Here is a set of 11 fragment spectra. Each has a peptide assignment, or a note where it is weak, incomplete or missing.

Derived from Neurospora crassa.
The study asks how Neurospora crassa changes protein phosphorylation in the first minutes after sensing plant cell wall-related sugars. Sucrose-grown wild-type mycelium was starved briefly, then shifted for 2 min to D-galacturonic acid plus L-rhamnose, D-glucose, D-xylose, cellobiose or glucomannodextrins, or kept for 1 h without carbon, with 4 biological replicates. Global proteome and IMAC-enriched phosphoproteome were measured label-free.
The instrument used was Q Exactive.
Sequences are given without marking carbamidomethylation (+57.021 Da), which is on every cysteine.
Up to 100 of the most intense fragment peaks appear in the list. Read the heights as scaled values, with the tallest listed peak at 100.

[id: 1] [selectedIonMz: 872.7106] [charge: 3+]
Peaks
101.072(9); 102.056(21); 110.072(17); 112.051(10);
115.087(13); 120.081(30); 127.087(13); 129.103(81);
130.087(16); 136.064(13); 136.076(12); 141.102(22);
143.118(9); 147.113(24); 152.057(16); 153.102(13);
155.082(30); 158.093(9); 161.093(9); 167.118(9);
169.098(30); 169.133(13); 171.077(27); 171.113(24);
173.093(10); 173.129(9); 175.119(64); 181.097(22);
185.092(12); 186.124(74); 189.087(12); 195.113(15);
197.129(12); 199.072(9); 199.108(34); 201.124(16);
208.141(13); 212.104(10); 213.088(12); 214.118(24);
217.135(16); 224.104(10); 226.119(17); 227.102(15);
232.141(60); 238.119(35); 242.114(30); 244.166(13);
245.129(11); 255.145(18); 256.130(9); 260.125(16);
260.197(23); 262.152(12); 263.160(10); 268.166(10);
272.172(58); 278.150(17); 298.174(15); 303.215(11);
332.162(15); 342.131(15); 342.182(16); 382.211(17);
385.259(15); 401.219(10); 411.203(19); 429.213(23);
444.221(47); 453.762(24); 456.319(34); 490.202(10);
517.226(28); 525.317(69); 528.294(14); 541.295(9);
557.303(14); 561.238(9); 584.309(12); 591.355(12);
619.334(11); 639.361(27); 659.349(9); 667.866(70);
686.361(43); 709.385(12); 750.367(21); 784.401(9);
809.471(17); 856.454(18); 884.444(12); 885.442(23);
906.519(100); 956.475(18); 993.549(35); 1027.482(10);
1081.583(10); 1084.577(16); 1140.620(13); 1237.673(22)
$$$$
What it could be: {"TSAATM(ox)SS(ph)NPGT(ph)PPFSPGLNPGVPR": "unlikely", "TSAATM(ox)S(ph)SNPGT(ph)PPFSPGLNPGVPR": "unlikely", "TSAAT(ph)M(ox)SSNPGT(ph)PPFSPGLNPGVPR": "unlikely", "TSAATM(ox)S(ph)S(ph)NPGTPPFSPGLNPGVPR": "unlikely"}
These differ only in where the modification sits.
What each peak is (best match): y1+ +R (175.119), y2+ +P (272.172), y3++ +V (186.124), y5+ +PG (525.317), y5++ (263.160), y6+ +N (639.361), y8+ +GL (809.471), y9+ +P (906.519), y9++ (453.762), y10+ +S (993.549), y11+ +F (1140.620), y12+ +P (1237.673), y12++ (619.334), y13++ +P (667.866), b2+ +TS (189.087), b3+ +A (260.125), y1-NH3+ (158.093), y2-NH3+ (255.145), y13-NH3++ (659.349), y14-H3PO4++ (709.385), b2-H2O+ (171.077), b3-H2O+ (242.114), b6-H2O+ (561.238), a2+ (161.093), int(PGL) (268.166), int(PFS) (332.162), int(PPF) (342.182), int(PGLN) (382.211), int(PPFS) (429.213), immonium F (120.081)

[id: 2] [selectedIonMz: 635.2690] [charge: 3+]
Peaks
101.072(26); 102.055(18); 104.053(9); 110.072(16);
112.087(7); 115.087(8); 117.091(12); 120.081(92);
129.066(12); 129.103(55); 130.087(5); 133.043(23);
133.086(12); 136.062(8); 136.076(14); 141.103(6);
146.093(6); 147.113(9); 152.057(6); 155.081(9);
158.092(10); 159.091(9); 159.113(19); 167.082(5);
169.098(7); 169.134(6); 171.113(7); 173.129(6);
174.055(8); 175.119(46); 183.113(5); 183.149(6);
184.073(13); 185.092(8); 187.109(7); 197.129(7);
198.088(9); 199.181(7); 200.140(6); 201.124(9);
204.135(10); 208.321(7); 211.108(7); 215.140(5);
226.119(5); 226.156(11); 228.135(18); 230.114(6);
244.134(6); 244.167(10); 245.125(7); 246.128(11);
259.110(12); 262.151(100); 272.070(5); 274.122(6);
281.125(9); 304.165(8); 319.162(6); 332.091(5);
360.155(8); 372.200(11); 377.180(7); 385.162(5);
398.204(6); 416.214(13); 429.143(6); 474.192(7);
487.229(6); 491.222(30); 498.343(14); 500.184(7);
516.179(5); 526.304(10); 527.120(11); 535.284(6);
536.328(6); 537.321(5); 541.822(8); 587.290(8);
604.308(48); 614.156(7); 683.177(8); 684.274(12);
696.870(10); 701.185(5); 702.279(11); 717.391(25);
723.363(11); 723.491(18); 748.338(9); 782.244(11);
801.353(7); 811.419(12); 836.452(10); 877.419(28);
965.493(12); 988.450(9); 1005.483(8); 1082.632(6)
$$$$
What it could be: {"S(ph)PSM(ox)DSVVQCLLNDSR": "possible", "SPS(ph)M(ox)DSVVQCLLNDSR": "unlikely"}
These differ only in where the modification sits.
What each peak is (best match): y1+ +R (175.119), y2+ +S (262.151), y3+ +D (377.180), y4+ +N (491.222), y5+ +L (604.308), y6+ +L (717.391), y7+ +C (877.419), y8+ +Q (1005.483), b5+ (614.156), b6+ +S (701.185), y1-NH3+ (158.092), y2-NH3+ (245.125), y3-NH3+ (360.155), y4-NH3+ (474.192), y8-NH3+ (988.450), b2-H3PO4+ (167.082), b5-H3PO4+ (516.179), b6-H2O+ (683.177), b7-H3PO4+ (702.279), b7-H2O+ (782.244), b8-H3PO4+ (801.353), int(VVQC) (487.229), immonium Q (101.072), immonium M (104.053), immonium R-NH3 (112.087), immonium C(cam) (133.043)

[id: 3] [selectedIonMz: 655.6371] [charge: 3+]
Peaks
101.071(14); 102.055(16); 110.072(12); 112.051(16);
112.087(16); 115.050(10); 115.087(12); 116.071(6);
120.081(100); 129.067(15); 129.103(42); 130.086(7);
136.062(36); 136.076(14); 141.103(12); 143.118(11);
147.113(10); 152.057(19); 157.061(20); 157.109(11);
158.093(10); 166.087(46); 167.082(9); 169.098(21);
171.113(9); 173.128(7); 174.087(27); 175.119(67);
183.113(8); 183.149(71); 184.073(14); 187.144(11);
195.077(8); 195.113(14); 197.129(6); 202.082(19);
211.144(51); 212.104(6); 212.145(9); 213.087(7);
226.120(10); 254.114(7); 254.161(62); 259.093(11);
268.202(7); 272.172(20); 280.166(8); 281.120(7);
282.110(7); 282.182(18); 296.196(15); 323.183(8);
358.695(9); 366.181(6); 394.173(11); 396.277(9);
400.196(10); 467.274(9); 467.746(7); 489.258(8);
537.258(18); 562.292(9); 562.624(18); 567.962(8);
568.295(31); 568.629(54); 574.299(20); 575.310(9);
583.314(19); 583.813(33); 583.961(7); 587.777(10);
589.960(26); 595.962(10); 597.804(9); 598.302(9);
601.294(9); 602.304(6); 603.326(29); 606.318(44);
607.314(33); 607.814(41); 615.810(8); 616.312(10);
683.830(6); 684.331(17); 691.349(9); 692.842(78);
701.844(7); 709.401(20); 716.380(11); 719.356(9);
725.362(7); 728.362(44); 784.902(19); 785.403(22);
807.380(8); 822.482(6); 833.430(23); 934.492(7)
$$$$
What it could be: {"NSPLAPLTCQS(ph)PNSSRR": "probable"}
Theoretical neutral mass: 1963.8935 Da | Bond coverage: 3 of 16
What each peak is: y1+ +R (175.119), y6+ (716.380), y6++ (358.695), b2+ +NS (202.082), y1-H2O+ (157.109), y1-NH3+ (158.093), y5-H2O+ (601.294), y5-NH3+ (602.304), y7-H3PO4+ (785.403), y9-H3PO4++ (537.258), y10-H3PO4++ (587.777), y12-H3PO4++ (692.842), y13-H3PO4++ (728.362), y14-H3PO4++ (784.902), y15-H3PO4++ (833.430), b2-H2O+ (184.073), b3-H2O+ (281.120), b3-NH3+ (282.110), b6-H2O+ (562.292), a2+ (174.087), int(PLA) (282.182), immonium Q (101.071), immonium R-NH3 (112.087)

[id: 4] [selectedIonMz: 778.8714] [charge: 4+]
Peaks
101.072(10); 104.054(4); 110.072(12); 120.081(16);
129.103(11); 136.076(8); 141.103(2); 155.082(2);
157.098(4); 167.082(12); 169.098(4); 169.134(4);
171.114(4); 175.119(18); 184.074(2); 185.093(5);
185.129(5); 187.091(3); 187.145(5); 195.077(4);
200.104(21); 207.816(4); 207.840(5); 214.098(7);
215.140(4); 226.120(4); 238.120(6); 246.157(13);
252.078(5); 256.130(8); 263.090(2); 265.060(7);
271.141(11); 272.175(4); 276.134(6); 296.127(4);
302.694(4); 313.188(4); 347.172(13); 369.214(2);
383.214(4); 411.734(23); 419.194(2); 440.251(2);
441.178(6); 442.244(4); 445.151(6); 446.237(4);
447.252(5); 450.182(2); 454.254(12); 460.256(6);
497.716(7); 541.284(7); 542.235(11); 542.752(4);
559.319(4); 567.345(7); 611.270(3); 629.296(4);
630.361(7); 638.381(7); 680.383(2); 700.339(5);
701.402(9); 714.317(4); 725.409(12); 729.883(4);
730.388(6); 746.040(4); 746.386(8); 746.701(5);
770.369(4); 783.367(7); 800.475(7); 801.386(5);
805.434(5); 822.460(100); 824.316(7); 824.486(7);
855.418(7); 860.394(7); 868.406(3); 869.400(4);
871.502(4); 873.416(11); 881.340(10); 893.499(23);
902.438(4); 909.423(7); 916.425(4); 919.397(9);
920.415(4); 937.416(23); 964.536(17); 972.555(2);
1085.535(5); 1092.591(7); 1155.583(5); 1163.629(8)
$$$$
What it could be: none found

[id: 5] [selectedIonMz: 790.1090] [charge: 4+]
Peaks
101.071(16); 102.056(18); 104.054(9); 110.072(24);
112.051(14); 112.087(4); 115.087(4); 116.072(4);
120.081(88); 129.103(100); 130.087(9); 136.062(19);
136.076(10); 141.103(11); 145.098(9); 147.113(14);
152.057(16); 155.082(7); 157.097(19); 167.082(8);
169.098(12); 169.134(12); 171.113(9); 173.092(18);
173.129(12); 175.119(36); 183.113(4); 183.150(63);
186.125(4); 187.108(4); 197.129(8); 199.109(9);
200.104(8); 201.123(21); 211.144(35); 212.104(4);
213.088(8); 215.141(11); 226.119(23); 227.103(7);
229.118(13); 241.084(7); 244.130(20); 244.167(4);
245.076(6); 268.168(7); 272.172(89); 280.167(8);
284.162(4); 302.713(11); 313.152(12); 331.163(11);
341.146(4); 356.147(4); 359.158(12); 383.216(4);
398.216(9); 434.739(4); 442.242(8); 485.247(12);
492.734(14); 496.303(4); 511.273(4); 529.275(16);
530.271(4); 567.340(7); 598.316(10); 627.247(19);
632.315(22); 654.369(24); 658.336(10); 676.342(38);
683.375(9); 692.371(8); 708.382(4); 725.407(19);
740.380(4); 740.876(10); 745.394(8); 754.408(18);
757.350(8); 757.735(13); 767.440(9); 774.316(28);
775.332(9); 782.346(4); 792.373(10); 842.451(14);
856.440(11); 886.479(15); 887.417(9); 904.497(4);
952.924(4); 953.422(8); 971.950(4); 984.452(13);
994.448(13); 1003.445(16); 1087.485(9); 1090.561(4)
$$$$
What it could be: {"GVSDKPVAPEEM(ox)SPHPDDTPAPLFSTS(ph)PR": "probable", "GVSDKPVAPEEM(ox)SPHPDDTPAPLFST(ph)SPR": "unlikely"}
These differ only in where the modification sits.
Theoretical neutral mass: 3156.4111 Da | Bond coverage: 13 of 28
What each peak is (best match): y1+ +R (175.119), y2+ +P (272.172), y5+ +STS(ph) (627.247), y6+ +F (774.316), y7+ +L (887.417), y8+ +P (984.452), y8++ (492.734), b2+ +GV (157.097), b3+ +S (244.130), b4+ +D (359.158), b7+ +KPV (683.375), b8+ +A (754.408), b18++ (952.924), b19++ +T (1003.445), b21++ +PA (1087.485), y4-H3PO4+ (442.242), y5-H3PO4+ (529.275), y6-H3PO4+ (676.342), y8-H3PO4+ (886.479), y14-NH3++ (782.346), b3-H2O+ (226.119), b4-H2O+ (341.146), b19-H2O++ (994.448), a2+ (129.103), a4+ (331.163), int(AP-CO) (141.103), int(AP) (169.098), int(PV-CO) (169.134), int(VA) (171.113), int(PL-CO) (183.150), int(VS) (187.108), int(PV) (197.129), int(TP) (199.109), int(PL) (211.144), int(PD) (213.088), int(PE) (227.103), int(PVA) (268.168), int(PEE) (356.147), immonium E (102.056), immonium M (104.054), immonium H (110.072), immonium R-NH3 (112.087), immonium F (120.081), y5-H3PO4+ isotope (530.271), y6+ isotope (775.332), b18++ isotope (953.422)

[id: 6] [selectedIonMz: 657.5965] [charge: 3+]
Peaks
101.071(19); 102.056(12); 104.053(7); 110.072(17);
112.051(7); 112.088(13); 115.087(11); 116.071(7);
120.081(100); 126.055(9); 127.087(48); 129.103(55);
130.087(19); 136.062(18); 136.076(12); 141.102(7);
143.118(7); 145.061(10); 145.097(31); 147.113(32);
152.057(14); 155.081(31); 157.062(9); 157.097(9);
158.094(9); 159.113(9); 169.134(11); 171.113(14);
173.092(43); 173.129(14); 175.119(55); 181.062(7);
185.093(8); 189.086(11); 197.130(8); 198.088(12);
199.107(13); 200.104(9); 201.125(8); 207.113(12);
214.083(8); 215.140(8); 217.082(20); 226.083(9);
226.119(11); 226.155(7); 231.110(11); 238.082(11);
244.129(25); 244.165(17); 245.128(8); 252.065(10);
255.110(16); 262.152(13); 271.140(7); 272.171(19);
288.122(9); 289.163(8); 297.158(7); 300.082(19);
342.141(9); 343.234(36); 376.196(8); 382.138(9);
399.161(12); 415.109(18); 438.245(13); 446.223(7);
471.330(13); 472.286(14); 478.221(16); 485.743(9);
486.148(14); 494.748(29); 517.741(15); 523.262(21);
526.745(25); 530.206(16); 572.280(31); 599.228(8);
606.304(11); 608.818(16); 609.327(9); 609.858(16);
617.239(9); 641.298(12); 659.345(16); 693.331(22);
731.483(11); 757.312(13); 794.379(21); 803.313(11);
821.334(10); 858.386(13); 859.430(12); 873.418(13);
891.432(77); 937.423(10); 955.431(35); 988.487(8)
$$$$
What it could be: {"SGS(ph)QGMSFGPPTSM(ox)FNSR": "possible", "S(ph)GSQGMSFGPPTSM(ox)FNSR": "unlikely", "SGSQGMS(ph)FGPPTSM(ox)FNSR": "unlikely"}
These differ only in where the modification sits.
What each peak is (best match): y1+ +R (175.119), y2+ +S (262.152), y3+ +N (376.196), y4+ +F (523.262), y7+ +TSM(ox) (858.386), y8+ +P (955.431), y8++ (478.221), y9++ +P (526.745), b2+ +SG (145.061), y1-NH3+ (158.094), y2-NH3+ (245.128), y5-CH4SO+ (606.304), y6-CH4SO+ (693.331), y7-CH4SO+ (794.379), y8-CH4SO+ (891.432), y8-H2O+ (937.423), y8-CH4SO++ (446.223), y9-CH4SO+ (988.487), y9-CH4SO++ (494.748), y9-H2O++ (517.741), b3-H3PO4+ (214.083), b4-H3PO4+ (342.141), b5-H3PO4+ (399.161), b6-H3PO4+ (530.206), b7-H3PO4+ (617.239), b9-H3PO4+ (821.334), int(SM(ox)F) (382.138), immonium Q (101.071), immonium M (104.053), immonium R-NH3 (112.088), immonium F (120.081)

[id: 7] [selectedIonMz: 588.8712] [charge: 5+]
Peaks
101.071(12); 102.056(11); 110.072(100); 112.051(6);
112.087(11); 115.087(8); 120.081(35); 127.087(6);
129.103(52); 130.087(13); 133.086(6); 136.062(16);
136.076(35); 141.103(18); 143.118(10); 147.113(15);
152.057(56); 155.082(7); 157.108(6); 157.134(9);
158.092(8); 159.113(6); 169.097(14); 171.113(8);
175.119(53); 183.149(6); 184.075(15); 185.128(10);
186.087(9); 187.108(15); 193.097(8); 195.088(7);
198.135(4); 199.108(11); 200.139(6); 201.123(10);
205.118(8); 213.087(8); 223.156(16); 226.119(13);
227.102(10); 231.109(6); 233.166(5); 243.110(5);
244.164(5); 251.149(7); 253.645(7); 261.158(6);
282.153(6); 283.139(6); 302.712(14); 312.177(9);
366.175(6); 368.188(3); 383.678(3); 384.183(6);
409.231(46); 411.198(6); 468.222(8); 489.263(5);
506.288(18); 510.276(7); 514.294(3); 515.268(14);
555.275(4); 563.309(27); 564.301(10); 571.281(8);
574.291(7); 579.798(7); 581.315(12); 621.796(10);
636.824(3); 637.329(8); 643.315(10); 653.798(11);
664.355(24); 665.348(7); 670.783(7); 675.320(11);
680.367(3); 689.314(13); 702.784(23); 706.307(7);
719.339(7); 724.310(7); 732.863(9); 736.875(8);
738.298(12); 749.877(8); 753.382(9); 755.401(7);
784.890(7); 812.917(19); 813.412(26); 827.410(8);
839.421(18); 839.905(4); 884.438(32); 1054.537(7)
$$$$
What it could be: not identified

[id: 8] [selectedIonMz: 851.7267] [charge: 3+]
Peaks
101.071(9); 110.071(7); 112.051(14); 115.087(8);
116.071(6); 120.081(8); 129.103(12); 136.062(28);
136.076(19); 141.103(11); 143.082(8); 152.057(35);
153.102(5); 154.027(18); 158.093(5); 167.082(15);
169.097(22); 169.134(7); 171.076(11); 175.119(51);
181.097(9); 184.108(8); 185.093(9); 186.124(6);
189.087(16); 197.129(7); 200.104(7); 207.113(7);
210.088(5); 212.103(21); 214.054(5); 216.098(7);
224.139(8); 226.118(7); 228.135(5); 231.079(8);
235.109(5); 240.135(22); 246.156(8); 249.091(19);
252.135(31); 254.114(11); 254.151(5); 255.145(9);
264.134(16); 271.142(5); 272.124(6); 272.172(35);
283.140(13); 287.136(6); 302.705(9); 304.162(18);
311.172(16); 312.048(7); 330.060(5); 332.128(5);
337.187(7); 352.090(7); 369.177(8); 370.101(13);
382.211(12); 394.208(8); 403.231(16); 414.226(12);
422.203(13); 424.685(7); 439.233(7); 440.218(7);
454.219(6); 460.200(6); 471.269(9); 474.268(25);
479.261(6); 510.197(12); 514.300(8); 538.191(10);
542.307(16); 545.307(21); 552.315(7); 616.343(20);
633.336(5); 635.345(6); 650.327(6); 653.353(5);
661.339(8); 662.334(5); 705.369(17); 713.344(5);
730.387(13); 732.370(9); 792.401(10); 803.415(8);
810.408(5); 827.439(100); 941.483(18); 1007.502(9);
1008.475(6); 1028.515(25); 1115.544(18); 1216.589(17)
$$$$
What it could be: {"TST(ph)PAPAAAAGLTM(ox)TSSNPNAAAVER": "probable", "TS(ph)TPAPAAAAGLTM(ox)TSSNPNAAAVER": "unlikely"}
These differ only in where the modification sits.
Theoretical neutral mass: 2552.1578 Da | Bond coverage: 15 of 25
What each peak is (best match): y1+ +R (175.119), y2+ +E (304.162), y3+ +V (403.231), y4+ +A (474.268), y5+ +A (545.307), y6+ +A (616.343), y7+ +N (730.387), y8+ +P (827.439), y8++ (414.226), y9+ +N (941.483), y10+ +S (1028.515), y11+ +S (1115.544), y12+ +T (1216.589), b2+ +TS (189.087), b3+ +T(ph) (370.101), b5+ +PA (538.191), y1-NH3+ (158.093), y2-NH3+ (287.136), y8-NH3+ (810.408), b2-H2O+ (171.076), b3-H3PO4+ (272.124), b3-H2O+ (352.090), b4-H3PO4+ (369.177), b5-H3PO4+ (440.218), a5+ (510.197), int(AAG) (200.104), int(APA) (240.135), int(AAAG) (271.142), int(PNA) (283.140), int(APAA) (311.172), int(PAPA) (337.187), int(PAAAA) (382.211), int(PAAAAG) (439.233), int(PAPAAA) (479.261)

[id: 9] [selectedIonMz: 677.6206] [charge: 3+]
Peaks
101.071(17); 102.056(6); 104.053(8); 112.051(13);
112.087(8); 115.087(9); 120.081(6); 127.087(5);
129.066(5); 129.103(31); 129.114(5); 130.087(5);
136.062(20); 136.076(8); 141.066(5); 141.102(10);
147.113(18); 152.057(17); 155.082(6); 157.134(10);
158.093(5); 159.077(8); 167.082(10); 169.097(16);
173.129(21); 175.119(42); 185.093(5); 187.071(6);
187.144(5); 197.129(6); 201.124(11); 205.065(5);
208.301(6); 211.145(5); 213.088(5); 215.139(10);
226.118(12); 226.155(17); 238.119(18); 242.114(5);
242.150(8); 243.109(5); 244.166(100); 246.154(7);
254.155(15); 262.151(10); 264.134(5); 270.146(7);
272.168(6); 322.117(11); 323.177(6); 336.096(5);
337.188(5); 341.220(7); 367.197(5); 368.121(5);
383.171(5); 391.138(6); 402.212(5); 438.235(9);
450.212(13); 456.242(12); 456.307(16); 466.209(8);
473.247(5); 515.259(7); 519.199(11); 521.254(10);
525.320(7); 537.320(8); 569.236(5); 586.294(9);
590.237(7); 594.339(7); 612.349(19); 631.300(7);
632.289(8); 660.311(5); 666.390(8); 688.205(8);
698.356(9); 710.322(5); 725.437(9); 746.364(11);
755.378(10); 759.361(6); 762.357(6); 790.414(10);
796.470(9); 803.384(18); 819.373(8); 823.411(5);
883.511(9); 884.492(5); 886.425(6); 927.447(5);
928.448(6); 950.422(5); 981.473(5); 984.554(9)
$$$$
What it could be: {"SIS(ph)PAVGM(ox)GGQM(ox)GPQAGMSR": "confident"}
Theoretical neutral mass: 2029.8421 Da | Bond coverage: 9 of 19
What each peak is: y1+ +R (175.119), y2+ +S (262.151), y4+ +GM (450.212), y5+ +A (521.254), y7+ +PQ (746.364), y8+ +G (803.384), y9+ +M(ox) (950.422), b2+ +SI (201.124), b3+ +S(ph) (368.121), y1-NH3+ (158.093), y6-H2O+ (631.300), y6-NH3+ (632.289), y9-CH4SO+ (886.425), b3-H3PO4+ (270.146), b4-H3PO4+ (367.197), b5-H3PO4+ (438.235), a2+ (173.129), int(GGQ) (243.109), int(S(ph)PA) (336.096), immonium Q (101.071), immonium M (104.053), immonium R-NH3 (112.087), immonium R (129.114)

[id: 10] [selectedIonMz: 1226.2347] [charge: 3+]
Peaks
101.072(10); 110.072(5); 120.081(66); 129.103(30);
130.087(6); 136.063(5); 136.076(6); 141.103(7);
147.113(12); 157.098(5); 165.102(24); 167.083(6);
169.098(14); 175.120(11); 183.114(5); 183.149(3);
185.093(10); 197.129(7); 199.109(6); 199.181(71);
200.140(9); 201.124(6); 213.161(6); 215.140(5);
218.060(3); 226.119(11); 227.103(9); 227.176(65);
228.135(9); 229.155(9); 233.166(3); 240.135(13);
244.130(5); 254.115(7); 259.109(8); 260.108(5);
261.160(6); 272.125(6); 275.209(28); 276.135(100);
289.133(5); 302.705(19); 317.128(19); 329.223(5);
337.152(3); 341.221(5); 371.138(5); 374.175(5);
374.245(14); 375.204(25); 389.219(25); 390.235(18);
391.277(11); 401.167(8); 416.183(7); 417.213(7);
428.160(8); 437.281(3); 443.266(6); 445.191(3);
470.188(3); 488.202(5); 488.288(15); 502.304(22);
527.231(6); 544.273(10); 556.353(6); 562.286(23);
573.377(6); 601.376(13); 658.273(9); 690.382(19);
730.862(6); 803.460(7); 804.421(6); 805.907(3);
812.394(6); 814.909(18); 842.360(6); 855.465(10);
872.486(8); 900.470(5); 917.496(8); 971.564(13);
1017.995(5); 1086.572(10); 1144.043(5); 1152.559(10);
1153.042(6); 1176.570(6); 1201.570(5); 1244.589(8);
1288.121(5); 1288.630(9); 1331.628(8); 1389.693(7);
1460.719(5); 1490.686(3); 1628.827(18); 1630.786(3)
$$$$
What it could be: {"LIFQVCGVSSPSPSSESSTPAATSDDVS(ph)IKGDDKK": "confident"}
Theoretical neutral mass: 3675.6863 Da | Bond coverage: 11 of 34
What each peak is: y1+ +K (147.113), y2+ +K (275.209), y3+ +D (390.235), y5+ +GD (562.286), y6+ +K (690.382), y7+ +I (803.460), b2+ +LI (227.176), b3+ +F (374.245), b4+ +Q (502.304), b5+ +V (601.376), b8+ +CGV (917.496), y1-H2O+ (129.103), y1-NH3+ (130.087), y4-H2O++ (244.130), y5-H2O+ (544.273), y8-H3PO4+ (872.486), y9-H3PO4+ (971.564), y10-H3PO4+ (1086.572), y12-H3PO4+ (1288.630), y13-H3PO4+ (1389.693), y14-H3PO4+ (1460.719), y14-H3PO4++ (730.862), y16-H3PO4+ (1628.827), y16-H3PO4++ (814.909), y23-H3PO4++ (1152.559), y25-H3PO4++ (1244.589), y26-H3PO4++ (1288.121), y27-H3PO4++ (1331.628), b8-NH3+ (900.470), a2+ (199.181), a5+ (573.377), int(PA-CO) (141.103), int(GV) (157.098), int(SP-H2O) (167.083), int(PA) (169.098), int(SP) (185.093), int(TP) (199.109), int(QV-CO) (200.140), int(CG) (218.060), int(QV) (228.135), int(IF-CO) (233.166), int(PAA) (240.135), int(SSP-H2O) (254.115), int(VC) (260.108), int(IF) (261.160), int(SSP) (272.125), int(FQ) (276.135), int(VCG) (317.128), int(FQV) (375.204), int(IFQ) (389.219), int(PSSE) (401.167), int(KGDD) (416.183), int(QVCG) (445.191), int(PSSES) (488.202), int(IFQV) (488.288), immonium Q (101.072), immonium F (120.081), y23-H3PO4++ isotope (1153.042)

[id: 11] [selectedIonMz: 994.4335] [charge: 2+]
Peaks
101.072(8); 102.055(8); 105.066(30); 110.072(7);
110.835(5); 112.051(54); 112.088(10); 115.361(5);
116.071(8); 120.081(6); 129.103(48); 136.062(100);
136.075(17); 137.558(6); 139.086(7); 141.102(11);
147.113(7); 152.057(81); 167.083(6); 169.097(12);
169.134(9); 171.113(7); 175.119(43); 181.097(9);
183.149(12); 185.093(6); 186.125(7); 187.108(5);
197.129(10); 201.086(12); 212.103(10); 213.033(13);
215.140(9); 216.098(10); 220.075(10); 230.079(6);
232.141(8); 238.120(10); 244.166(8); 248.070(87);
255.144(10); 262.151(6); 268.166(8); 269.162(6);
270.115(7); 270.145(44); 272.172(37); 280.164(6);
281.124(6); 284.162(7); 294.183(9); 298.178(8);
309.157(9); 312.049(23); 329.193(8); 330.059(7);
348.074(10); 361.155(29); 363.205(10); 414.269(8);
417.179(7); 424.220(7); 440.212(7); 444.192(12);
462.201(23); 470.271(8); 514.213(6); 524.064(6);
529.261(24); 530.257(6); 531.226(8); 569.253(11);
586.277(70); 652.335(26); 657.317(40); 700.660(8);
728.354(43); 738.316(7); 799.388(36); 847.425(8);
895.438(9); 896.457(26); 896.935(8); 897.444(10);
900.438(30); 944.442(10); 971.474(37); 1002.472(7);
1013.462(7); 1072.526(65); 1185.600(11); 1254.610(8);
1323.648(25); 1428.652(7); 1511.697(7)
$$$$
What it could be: {"SCLTSSS(ph)ITATAAAGPCPR": "possible", "SCLTS(ph)SSITATAAAGPCPR": "unlikely", "SCLTSS(ph)SITATAAAGPCPR": "unlikely"}
These differ only in where the modification sits.
What each peak is (best match): y1+ +R (175.119), y2+ +P (272.172), y4+ +PC (529.261), y5+ +G (586.277), y6+ +A (657.317), y7+ +A (728.354), y8+ +A (799.388), y9+ +T (900.438), y10+ +A (971.474), y11+ +T (1072.526), y12+ +I (1185.600), b2+ +SC (248.070), b3+ +L (361.155), b4+ +T (462.201), y2-NH3+ (255.144), y5-NH3+ (569.253), b4-H2O+ (444.192), b5-H2O+ (531.226), a2+ (220.075), immonium R-NH3 (112.088), y4+ isotope (530.257)